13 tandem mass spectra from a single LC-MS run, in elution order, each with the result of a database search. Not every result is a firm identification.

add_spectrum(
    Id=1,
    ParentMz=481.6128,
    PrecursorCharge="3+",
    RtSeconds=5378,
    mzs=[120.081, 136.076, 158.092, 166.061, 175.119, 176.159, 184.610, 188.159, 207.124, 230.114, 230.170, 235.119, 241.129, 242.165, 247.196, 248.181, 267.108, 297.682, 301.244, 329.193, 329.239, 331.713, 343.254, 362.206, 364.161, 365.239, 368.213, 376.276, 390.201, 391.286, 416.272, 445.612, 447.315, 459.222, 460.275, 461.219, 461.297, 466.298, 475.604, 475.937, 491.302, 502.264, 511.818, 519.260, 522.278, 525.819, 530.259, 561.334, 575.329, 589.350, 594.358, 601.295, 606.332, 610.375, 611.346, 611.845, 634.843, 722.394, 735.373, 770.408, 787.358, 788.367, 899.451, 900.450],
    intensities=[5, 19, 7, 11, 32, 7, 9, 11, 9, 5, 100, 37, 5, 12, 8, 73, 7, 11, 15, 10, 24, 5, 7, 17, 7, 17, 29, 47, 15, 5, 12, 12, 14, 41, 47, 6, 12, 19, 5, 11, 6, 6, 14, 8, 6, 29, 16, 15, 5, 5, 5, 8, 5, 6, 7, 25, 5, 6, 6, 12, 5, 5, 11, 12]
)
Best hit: (+229.16)-VHQLEDDK(+229.16) selected as M+1 (0.85)
Backbone bonds with an ion: 7 of 7
Fragment matches: 376.276 y_1 | 491.302 y_2 | 606.332 y_3 | 735.373 y_4 | 329.239 b_1 | 466.298 b_2 | 594.358 b_3 | 297.682 b_3²⁺ | 301.244 a_1 | 230.170 tag ion

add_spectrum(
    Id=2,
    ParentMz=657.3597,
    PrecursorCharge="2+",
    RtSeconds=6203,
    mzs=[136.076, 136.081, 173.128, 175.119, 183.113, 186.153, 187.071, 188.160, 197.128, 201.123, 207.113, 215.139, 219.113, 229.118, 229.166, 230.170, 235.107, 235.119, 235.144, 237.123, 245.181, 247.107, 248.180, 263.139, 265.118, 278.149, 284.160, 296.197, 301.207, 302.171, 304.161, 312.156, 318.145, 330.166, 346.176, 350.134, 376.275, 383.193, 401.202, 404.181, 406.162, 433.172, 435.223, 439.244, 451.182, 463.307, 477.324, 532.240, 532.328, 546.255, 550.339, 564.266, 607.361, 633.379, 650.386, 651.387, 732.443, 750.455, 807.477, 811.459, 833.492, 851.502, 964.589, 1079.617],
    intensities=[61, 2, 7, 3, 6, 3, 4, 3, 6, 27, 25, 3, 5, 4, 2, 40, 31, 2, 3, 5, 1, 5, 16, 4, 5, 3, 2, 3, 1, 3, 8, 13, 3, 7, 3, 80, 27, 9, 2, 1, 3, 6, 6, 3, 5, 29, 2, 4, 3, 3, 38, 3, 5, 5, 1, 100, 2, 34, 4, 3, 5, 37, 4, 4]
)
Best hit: YADITVTSSK(+229.16) (0.99)
Backbone bonds with an ion: 8 of 9
Fragment matches: 376.275 y_1 | 463.307 y_2 | 550.339 y_3 | 651.387 y_4 | 750.455 y_5 | 851.502 y_6 | 964.589 y_7 | 1079.617 y_8 | 235.107 b_2 | 350.134 b_3 | 564.266 b_5 | 532.328 y_3-H2O | 633.379 y_4-H2O | 732.443 y_5-H2O | 833.492 y_6-H2O | 546.255 b_5-H2O | 207.113 a_2 | 173.128 internal TV-CO | 183.113 internal TV-H2O | 187.071 internal AD | 197.128 internal IT-H2O | 201.123 internal TV | 215.139 internal IT | 229.118 internal DI | 284.160 internal TVT-H2O | 302.171 internal TVT | 312.156 internal DIT-H2O | 330.166 internal DIT | 401.202 internal ADIT | 136.076 imm Y | 230.170 tag ion

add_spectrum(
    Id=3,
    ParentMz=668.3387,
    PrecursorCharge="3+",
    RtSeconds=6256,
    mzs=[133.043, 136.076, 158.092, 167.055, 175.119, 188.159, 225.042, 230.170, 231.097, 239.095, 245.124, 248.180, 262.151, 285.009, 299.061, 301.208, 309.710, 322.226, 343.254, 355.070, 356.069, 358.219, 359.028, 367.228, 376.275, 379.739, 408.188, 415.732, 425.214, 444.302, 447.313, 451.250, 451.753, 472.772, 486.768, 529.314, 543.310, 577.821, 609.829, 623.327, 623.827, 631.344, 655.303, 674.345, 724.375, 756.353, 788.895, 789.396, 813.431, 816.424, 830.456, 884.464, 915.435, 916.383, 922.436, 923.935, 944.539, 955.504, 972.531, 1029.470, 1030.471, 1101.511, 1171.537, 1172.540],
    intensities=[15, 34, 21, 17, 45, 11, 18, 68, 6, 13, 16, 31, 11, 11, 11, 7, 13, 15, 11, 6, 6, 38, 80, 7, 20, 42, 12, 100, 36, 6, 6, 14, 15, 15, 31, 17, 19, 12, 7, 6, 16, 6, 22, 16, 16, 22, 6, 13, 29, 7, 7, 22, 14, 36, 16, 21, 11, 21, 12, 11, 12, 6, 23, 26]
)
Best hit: (+229.16)-ITRDDAAIC(+57.02)TTEYSR selected as M+2 (0.99)
Backbone bonds with an ion: 13 of 14
Fragment matches: 175.119 y_1 | 262.151 y_2 | 425.214 y_3 | 655.303 y_5 | 756.353 y_6 | 916.383 y_7 | 1029.470 y_8 | 1171.537 y_10 | 343.254 b_1 | 444.302 b_2 | 358.219 b_4²⁺ | 830.456 b_5 | 415.732 b_5²⁺ | 451.250 b_6²⁺ | 972.531 b_7 | 486.768 b_7²⁺ | 543.310 b_8²⁺ | 623.327 b_9²⁺ | 724.375 b_11²⁺ | 788.895 b_12²⁺ | 158.092 y_1-NH3 | 245.124 y_2-NH3 | 408.188 y_3-NH3 | 813.431 b_5-NH3 | 884.464 b_6-NH3 | 955.504 b_7-NH3 | 944.539 a_7 | 231.097 internal TE | 133.043 imm C(cam) | 136.076 imm Y | 230.170 tag ion | 451.753 b_6²⁺ 13C | 623.827 b_9²⁺ 13C | 789.396 b_12²⁺ 13C | 1030.471 y_8 13C | 1172.540 y_10 13C

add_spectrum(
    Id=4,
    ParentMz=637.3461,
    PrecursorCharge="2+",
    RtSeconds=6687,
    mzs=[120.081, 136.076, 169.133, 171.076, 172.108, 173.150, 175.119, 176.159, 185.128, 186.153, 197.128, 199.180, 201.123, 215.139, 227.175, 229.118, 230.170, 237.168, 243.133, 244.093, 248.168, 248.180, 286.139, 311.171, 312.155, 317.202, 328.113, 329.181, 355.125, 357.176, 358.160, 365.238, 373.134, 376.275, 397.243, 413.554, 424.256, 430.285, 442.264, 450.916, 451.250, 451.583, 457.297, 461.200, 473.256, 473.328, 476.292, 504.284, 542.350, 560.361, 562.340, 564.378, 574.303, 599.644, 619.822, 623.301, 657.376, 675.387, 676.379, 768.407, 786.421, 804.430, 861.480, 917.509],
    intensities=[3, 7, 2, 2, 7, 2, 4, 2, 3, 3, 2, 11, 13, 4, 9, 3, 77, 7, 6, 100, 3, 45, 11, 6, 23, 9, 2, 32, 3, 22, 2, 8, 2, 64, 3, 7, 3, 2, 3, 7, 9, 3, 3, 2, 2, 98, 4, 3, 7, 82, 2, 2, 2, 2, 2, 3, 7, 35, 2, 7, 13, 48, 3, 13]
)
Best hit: AGDLLEDSPK(+229.16) (0.99)
Backbone bonds with an ion: 7 of 9
Fragment matches: 376.275 y_1 | 473.328 y_2 | 560.361 y_3 | 675.387 y_4 | 804.430 y_5 | 917.509 y_6 | 244.093 b_3 | 357.176 b_4 | 542.350 y_3-H2O | 657.376 y_4-H2O | 786.421 y_5-H2O | 329.181 a_4 | 199.180 internal LL-CO | 201.123 internal DL-CO | 215.139 internal LE-CO | 227.175 internal LL | 229.118 internal DL | 243.133 internal LE | 286.139 internal GDL | 358.160 internal LED | 230.170 tag ion

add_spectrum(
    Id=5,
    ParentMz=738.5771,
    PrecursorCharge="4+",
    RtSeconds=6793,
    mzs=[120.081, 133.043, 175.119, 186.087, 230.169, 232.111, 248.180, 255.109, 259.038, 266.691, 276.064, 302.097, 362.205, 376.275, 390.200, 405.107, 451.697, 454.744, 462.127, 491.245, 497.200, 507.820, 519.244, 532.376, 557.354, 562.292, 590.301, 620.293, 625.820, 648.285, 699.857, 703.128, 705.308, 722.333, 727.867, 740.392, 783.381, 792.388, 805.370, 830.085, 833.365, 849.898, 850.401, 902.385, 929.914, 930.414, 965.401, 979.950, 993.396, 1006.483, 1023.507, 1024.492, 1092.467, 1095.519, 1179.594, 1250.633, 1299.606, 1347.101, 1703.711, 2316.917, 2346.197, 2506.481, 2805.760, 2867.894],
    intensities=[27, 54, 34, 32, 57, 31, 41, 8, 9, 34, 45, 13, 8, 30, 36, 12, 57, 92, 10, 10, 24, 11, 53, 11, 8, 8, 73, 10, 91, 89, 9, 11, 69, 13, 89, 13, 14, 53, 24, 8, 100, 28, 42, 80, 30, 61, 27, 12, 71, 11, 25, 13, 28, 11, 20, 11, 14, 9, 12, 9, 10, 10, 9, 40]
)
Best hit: (+229.16)-C(+57.02)EEGQC(+57.02)VC(+57.02)DEGFAGVDC(+57.02)SEK(+229.16)R selected as M+1 (0.99)
Backbone bonds with an ion: 16 of 20
Fragment matches: 175.119 y_1 | 532.376 y_2 | 266.691 y_2²⁺ | 454.744 y_5²⁺ | 1023.507 y_6 | 1179.594 y_8 | 590.301 y_8²⁺ | 1250.633 y_9 | 625.820 y_9²⁺ | 727.867 y_11²⁺ | 792.388 y_12²⁺ | 849.898 y_13²⁺ | 929.914 y_14²⁺ | 390.200 b_1 | 519.244 b_2 | 648.285 b_3 | 705.308 b_4 | 833.365 b_5 | 993.396 b_6 | 1092.467 b_7 | 1006.483 y_6-NH3 | 783.381 y_12-H2O²⁺ | 362.205 a_1 | 491.245 a_2 | 620.293 a_3 | 805.370 a_5 | 965.401 a_6 | 186.087 internal GQ | 276.064 internal C(+57.02)D | 302.097 internal DEG | 405.107 internal C(+57.02)DE | 462.127 internal C(+57.02)DEG | 120.081 imm F | 133.043 imm C(cam) | 230.169 tag ion | 850.401 y_13²⁺ 13C | 930.414 y_14²⁺ 13C

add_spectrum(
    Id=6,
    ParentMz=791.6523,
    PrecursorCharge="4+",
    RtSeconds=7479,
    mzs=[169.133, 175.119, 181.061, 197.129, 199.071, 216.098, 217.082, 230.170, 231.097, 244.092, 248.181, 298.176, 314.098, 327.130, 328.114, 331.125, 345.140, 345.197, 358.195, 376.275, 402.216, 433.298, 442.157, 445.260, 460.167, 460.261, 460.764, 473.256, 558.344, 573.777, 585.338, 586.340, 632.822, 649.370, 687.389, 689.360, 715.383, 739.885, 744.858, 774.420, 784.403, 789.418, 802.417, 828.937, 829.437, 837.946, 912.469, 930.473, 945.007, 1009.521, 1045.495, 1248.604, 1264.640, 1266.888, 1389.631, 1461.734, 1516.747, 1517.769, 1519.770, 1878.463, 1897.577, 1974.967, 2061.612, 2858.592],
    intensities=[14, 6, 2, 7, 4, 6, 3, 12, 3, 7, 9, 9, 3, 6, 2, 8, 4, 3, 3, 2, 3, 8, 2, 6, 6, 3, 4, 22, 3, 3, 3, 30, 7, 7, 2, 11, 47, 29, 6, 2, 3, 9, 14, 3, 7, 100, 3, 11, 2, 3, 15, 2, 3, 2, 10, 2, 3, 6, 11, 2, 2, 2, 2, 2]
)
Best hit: (+229.16)-DGALESQDTENVPVTLSEENRSEGK(+229.16) selected as M+1 (0.99)
Backbone bonds with an ion: 18 of 24
Fragment matches: 376.275 y_1 | 433.298 y_2 | 649.370 y_4 | 460.261 y_6²⁺ | 1264.640 y_9 | 632.822 y_9²⁺ | 689.360 y_10²⁺ | 739.885 y_11²⁺ | 789.418 y_12²⁺ | 837.946 y_13²⁺ | 345.197 b_1 | 402.216 b_2 | 473.256 b_3 | 586.340 b_4 | 715.383 b_5 | 802.417 b_6 | 930.473 b_7 | 1045.495 b_8 | 1389.631 b_11 | 1461.734 y_11-NH3 | 828.937 y_13-H2O²⁺ | 829.437 y_13-NH3²⁺ | 784.403 b_6-H2O | 912.469 b_7-H2O | 1248.604 b_21-H2O²⁺ | 445.260 a_3 | 558.344 a_4 | 687.389 a_5 | 774.420 a_6 | 169.133 internal VP-CO | 197.129 internal VP | 199.071 internal ES-H2O | 216.098 internal SQ | 217.082 internal ES | 231.097 internal TE | 244.092 internal QD | 298.176 internal PVT | 327.130 internal ESQ-H2O | 331.125 internal SQD | 345.140 internal ESQ | 460.167 internal ESQD | 230.170 tag ion | 460.764 y_6²⁺ 13C

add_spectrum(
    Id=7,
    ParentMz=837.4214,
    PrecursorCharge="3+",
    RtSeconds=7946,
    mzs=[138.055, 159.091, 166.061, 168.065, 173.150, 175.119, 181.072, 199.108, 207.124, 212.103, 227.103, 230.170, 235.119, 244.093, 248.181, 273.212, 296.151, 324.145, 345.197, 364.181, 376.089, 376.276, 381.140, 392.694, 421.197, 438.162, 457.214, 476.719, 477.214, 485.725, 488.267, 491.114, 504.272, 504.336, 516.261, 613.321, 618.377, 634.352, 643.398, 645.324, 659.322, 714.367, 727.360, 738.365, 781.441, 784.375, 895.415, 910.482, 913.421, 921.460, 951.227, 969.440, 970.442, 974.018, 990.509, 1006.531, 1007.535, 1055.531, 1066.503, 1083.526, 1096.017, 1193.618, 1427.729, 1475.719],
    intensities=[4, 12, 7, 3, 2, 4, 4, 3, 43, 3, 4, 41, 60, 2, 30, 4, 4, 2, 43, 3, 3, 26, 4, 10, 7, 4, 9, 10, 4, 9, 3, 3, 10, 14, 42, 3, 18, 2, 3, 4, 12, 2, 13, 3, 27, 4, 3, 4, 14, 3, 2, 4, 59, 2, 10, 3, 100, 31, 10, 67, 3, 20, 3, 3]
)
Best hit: (+229.16)-N(+0.98)GNPNGEGLPHWPEYNQK(+229.16) (0.98)
Backbone bonds with an ion: 14 of 17
Fragment matches: 376.276 y_1 | 504.336 y_2 | 618.377 y_3 | 781.441 y_4 | 910.482 y_5 | 1007.535 y_6 | 504.272 y_6²⁺ | 1193.618 y_7 | 1427.729 y_9 | 714.367 y_9²⁺ | 345.197 b_1 | 516.261 b_3 | 727.360 b_5 | 784.375 b_6 | 913.421 b_7 | 970.442 b_8 | 1083.526 b_9 | 659.322 b_11²⁺ | 990.509 y_6-NH3 | 895.415 b_7-H2O | 1066.503 b_9-NH3 | 488.267 a_3 | 1055.531 a_9 | 199.108 internal PE-CO | 207.124 internal PH-CO | 212.103 internal NP | 227.103 internal PE | 235.119 internal PH | 244.093 internal GEG | 296.151 internal HW-CO | 324.145 internal HW | 421.197 internal PHW | 159.091 imm W | 230.170 tag ion

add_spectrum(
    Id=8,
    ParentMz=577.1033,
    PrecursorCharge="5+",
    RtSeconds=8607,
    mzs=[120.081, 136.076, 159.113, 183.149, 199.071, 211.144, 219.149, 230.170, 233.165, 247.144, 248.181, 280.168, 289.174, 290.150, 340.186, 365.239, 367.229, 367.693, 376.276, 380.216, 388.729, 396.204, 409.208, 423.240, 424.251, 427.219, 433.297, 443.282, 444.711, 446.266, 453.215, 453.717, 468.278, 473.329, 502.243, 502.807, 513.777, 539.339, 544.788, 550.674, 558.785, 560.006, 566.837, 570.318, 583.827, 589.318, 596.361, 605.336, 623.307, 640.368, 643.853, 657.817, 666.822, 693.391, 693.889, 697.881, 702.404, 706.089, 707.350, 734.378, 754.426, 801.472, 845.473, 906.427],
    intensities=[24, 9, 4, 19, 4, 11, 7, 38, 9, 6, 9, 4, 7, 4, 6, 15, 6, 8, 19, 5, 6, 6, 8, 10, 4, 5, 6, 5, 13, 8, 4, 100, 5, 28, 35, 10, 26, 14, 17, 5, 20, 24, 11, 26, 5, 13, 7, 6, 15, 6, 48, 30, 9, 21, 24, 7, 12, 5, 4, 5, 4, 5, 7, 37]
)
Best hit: (+229.16)-HTHEGDPLESVVFIYSMP(+15.99)GYK(+229.16) selected as M+1 (0.55); (+229.16)-HTHEGDPLESVVFIYSM(+15.99)PGYK(+229.16) selected as M+1 (0.35)
These differ only in where the modification sits.
Fragment matches, taking the likeliest candidate: 376.276 y_1 | 539.339 y_2 | 596.361 y_3 | 367.229 b_1 | 468.278 b_2 | 605.336 b_3 | 734.378 b_4 | 367.693 b_4²⁺ | 396.204 b_5²⁺ | 906.427 b_6 | 453.717 b_6²⁺ | 502.243 b_7²⁺ | 558.785 b_8²⁺ | 623.307 b_9²⁺ | 666.822 b_10²⁺ | 444.711 b_6-H2O²⁺ | 657.817 b_10-H2O²⁺ | 707.350 b_11-H2O²⁺ | 183.149 internal PL-CO | 211.144 internal PL | 219.149 internal VF-CO | 247.144 internal VF | 340.186 internal PLE | 427.219 internal PLES | 120.081 imm F | 136.076 imm Y | 230.170 tag ion

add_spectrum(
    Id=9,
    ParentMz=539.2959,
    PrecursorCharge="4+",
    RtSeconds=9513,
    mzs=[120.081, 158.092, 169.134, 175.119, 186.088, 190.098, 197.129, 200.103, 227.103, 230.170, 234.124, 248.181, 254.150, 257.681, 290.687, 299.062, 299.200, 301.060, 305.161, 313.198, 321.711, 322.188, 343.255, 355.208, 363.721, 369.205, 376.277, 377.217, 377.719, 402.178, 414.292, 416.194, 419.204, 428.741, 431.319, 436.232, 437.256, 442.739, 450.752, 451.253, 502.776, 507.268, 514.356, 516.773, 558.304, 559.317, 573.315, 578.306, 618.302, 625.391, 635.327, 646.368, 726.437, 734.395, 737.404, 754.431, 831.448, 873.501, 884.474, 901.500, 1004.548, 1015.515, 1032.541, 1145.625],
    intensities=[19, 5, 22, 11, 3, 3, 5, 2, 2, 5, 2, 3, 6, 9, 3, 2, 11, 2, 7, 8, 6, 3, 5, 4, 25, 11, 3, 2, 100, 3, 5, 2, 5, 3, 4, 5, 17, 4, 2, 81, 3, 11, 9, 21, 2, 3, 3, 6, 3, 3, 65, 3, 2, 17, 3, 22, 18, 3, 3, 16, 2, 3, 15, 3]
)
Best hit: (+229.16)-LAM(+15.99)QEFMILPVGAANFR selected as M+1 (0.50); (+229.16)-LAMQEFM(+15.99)ILPVGAANFR selected as M+1 (0.35)
These differ only in where the modification sits.
Fragment matches, taking the likeliest candidate: 175.119 y_1 | 322.188 y_2 | 436.232 y_3 | 507.268 y_4 | 578.306 y_5 | 635.327 y_6 | 734.395 y_7 | 831.448 y_8 | 343.255 b_1 | 414.292 b_2 | 158.092 y_1-NH3 | 305.161 y_2-NH3 | 419.204 y_3-NH3 | 618.302 y_6-NH3 | 625.391 b_4-CH4SO | 754.431 b_5-CH4SO | 901.500 b_6-CH4SO | 1032.541 b_7-CH4SO | 1145.625 b_8-CH4SO | 200.103 internal GAA | 254.150 internal PVG | 120.081 imm F | 230.170 tag ion

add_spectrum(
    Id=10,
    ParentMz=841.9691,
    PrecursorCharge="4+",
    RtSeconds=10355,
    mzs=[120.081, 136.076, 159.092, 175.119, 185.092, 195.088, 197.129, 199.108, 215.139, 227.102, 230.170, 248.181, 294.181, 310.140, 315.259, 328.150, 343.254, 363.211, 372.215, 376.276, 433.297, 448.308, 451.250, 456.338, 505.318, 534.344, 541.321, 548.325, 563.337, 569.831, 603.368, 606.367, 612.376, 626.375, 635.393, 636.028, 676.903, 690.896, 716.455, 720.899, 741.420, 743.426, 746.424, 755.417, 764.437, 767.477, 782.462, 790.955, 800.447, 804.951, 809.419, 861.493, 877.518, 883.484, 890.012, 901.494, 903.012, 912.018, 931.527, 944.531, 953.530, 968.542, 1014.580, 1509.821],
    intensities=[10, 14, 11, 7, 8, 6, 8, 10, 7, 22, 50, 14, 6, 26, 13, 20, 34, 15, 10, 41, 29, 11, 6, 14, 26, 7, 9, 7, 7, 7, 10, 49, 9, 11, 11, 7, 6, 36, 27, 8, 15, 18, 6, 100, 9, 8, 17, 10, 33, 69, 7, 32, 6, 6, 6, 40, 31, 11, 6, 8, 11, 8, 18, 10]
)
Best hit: (+229.16)-LWRVPAEGLEEVLTTPETVLTGHTEK(+229.16) selected as M+1 (0.99)
Backbone bonds with an ion: 17 of 25
Fragment matches: 376.276 y_1 | 505.318 y_2 | 606.367 y_3 | 743.426 y_4 | 372.215 y_4²⁺ | 800.447 y_5 | 901.494 y_6 | 451.250 y_6²⁺ | 1014.580 y_7 | 720.899 y_11²⁺ | 343.254 b_1 | 541.321 b_7²⁺ | 569.831 b_8²⁺ | 626.375 b_9²⁺ | 690.896 b_10²⁺ | 1509.821 b_11 | 755.417 b_11²⁺ | 804.951 b_12²⁺ | 861.493 b_13²⁺ | 912.018 b_14²⁺ | 363.211 y_4-H2O²⁺ | 883.484 y_6-H2O | 548.325 y_8-H2O²⁺ | 767.477 b_4-NH3 | 903.012 b_14-H2O²⁺ | 953.530 b_15-H2O²⁺ | 315.259 a_1 | 195.088 internal GH | 197.129 internal VP | 199.108 internal TP | 215.139 internal LT | 227.102 internal PE | 310.140 internal TPE-H2O | 328.150 internal TPE | 159.092 imm W | 230.170 tag ion

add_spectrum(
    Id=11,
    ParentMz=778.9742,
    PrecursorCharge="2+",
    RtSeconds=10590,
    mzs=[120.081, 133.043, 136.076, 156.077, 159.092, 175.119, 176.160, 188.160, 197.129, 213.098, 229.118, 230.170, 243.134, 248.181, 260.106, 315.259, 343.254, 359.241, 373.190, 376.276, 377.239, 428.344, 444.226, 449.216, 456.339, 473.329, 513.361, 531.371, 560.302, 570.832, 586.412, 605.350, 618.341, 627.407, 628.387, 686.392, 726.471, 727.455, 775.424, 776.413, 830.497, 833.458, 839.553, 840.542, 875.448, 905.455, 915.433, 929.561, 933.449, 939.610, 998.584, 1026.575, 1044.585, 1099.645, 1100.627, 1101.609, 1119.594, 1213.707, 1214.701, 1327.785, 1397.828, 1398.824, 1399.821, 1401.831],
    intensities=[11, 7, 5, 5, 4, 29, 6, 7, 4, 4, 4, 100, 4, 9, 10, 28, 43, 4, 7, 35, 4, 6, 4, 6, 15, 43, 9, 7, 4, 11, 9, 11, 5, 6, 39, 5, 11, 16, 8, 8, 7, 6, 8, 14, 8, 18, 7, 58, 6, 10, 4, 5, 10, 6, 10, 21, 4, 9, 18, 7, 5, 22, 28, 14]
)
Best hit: (+229.16)-LLGN(+0.98)VLVC(+57.02)VLAR (0.99)
Backbone bonds with an ion: 10 of 11
Fragment matches: 175.119 y_1 | 359.241 y_3 | 618.341 y_5 | 830.497 y_7 | 929.561 y_8 | 1044.585 y_9 | 1101.609 y_10 | 1214.701 y_11 | 343.254 b_1 | 456.339 b_2 | 513.361 b_3 | 628.387 b_4 | 727.455 b_5 | 840.542 b_6 | 939.610 b_7 | 1099.645 b_8 | 315.259 a_1 | 428.344 a_2 | 373.190 internal LVC(+57.02) | 444.226 internal C(+57.02)VLA | 133.043 imm C(cam) | 230.170 tag ion

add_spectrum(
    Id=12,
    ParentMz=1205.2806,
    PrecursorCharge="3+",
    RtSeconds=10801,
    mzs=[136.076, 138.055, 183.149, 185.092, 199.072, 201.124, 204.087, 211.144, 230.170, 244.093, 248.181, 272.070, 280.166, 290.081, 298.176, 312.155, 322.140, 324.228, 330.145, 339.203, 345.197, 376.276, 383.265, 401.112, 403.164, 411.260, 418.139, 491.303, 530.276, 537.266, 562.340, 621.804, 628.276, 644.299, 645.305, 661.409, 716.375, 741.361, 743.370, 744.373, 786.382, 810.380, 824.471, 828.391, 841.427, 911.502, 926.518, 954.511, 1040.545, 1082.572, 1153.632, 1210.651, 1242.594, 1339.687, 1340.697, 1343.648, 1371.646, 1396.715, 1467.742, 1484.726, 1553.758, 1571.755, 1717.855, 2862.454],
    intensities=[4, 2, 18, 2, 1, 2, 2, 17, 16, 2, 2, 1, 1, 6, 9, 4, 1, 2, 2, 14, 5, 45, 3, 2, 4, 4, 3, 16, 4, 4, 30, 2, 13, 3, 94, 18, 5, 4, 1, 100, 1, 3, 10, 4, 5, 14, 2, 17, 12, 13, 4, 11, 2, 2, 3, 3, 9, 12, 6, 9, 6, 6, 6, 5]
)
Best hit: (+229.16)-DANDVPIQC(+57.02)EISPLISYAGEGLESYVADK(+229.16) selected as M+2 (0.99)
Backbone bonds with an ion: 24 of 28
Fragment matches: 376.276 y_1 | 491.303 y_2 | 562.340 y_3 | 661.409 y_4 | 824.471 y_5 | 911.502 y_6 | 1040.545 y_7 | 1153.632 y_8 | 1210.651 y_9 | 1339.687 y_10 | 1396.715 y_11 | 1467.742 y_12 | 1717.855 y_14 | 345.197 b_1 | 530.276 b_3 | 645.305 b_4 | 744.373 b_5 | 841.427 b_6 | 954.511 b_7 | 1082.572 b_8 | 1242.594 b_9 | 1371.646 b_10 | 1484.726 b_11 | 1571.755 b_12 | 628.276 b_4-NH3 | 1553.758 b_12-H2O | 716.375 a_5 | 926.518 a_7 | 1343.648 a_10 | 183.149 internal PI-CO | 185.092 internal SP | 201.124 internal IS | 211.144 internal PI | 244.093 internal GEG | 272.070 internal C(+57.02)E-H2O | 280.166 internal ISP-H2O | 290.081 internal C(+57.02)E | 298.176 internal ISP | 312.155 internal DVP | 322.140 internal SYA | 324.228 internal PLI | 339.203 internal PIQ | 403.164 internal C(+57.02)EI | 411.260 internal ISPL | 418.139 internal QC(+57.02)E | 741.361 internal PIQC(+57.02)EI | 136.076 imm Y | 230.170 tag ion | 1340.697 y_10 13C

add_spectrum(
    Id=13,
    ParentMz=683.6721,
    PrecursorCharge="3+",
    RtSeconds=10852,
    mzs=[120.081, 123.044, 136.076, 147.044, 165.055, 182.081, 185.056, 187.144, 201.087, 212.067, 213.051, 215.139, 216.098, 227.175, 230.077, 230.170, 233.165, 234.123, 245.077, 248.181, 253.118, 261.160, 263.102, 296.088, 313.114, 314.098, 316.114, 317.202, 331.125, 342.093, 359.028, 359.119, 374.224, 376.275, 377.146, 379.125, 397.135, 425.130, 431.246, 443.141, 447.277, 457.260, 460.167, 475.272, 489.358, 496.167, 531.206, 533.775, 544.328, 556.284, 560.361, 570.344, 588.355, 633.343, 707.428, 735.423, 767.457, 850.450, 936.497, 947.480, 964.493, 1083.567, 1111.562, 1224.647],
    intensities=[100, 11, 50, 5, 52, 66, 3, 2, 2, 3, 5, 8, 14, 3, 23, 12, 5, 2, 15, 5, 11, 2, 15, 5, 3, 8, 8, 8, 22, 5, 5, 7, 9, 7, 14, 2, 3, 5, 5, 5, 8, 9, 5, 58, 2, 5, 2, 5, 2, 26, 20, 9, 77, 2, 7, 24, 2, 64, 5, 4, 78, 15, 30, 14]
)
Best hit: (+229.16)-SGTIFDNFLITNDEAY (0.99)
Backbone bonds with an ion: 11 of 15
Fragment matches: 182.081 y_1 | 253.118 y_2 | 317.202 b_1 | 374.224 b_2 | 475.272 b_3 | 588.355 b_4 | 735.423 b_5 | 850.450 b_6 | 964.493 b_7 | 1111.562 b_8 | 1224.647 b_9 | 457.260 b_3-H2O | 570.344 b_4-H2O | 447.277 a_3 | 560.361 a_4 | 707.428 a_5 | 936.497 a_7 | 1083.567 a_8 | 187.144 internal TI-CO | 201.087 internal EA | 215.139 internal TI | 216.098 internal TN | 227.175 internal LI | 230.077 internal DN | 233.165 internal IF-CO | 245.077 internal DE | 261.160 internal IF | 263.102 internal FD | 313.114 internal TND-H2O | 316.114 internal DEA | 331.125 internal TND | 359.119 internal NDE | 377.146 internal FDN | 460.167 internal TNDE | 120.081 imm F | 136.076 imm Y | 230.170 tag ion

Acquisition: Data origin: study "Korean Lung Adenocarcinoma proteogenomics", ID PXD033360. Material from Homo sapiens was analysed. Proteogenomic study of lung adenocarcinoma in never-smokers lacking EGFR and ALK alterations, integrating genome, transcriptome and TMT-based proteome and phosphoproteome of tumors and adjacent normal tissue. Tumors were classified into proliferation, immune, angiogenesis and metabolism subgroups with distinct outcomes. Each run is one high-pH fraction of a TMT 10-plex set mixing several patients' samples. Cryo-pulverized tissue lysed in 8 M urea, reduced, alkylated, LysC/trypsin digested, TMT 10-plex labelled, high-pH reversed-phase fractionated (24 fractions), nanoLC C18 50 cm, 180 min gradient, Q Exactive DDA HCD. Recorded for this sample: material: lung tissue; clinical group: never-smoker lung adenocarcinoma without EGFR or ALK alteration; extract: tryptic peptides, high-pH reversed-phase fraction, global proteome; fraction: 2. The proteins were cleaved with trypsin. Run on Q Exactive, fragmented with HCD.